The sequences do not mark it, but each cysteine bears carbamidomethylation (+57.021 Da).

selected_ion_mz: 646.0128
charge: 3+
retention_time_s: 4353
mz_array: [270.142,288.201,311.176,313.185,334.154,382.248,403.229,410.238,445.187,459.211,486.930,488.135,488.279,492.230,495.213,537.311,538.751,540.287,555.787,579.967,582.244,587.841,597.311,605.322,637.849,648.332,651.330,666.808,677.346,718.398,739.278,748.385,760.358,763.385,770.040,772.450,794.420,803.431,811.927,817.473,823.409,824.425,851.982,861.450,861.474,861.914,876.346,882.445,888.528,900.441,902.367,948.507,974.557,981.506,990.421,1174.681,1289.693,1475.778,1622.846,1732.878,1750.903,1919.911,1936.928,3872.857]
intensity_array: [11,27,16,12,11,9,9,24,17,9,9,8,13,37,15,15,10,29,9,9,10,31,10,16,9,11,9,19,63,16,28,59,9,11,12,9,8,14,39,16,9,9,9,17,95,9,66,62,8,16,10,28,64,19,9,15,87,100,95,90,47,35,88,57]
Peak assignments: y2 +LR at 288.201 | y3 +D at 403.229 | y4 +H at 540.287 | y5 +H at 677.346 | y6 +A at 748.385 | y7 +L at 861.474 | y8 +I at 974.557 | y10 +SI at 1174.681 | y10²⁺ at 587.841 | y11 +D at 1289.693 | y12 +W at 1475.778 | y13 +F at 1622.846 | y13²⁺ at 811.927 | internal-FW at 334.154
Top hit: ALEFWDSIILAHHDLR
Match confidence: confident, 99%
Competing matches: none found
PTMs: none
Intensity explained: 42%
Bonds covered: 11 of 15
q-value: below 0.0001
Protein match: Peptidase M60 domain-containing protein (EDS130_LOCUS1416, A0A813XB71)
Position in protein: 458-473
Order not fixed by the main ion series: A1-E3, S7-I8, L15-R16

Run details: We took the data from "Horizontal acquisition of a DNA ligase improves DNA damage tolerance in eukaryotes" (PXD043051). The sample under study is from Adineta vaga. Experimental condition: material: whole animal soluble protein extract. Protein cleavage by trypsin. Spectra from timsTOF Pro.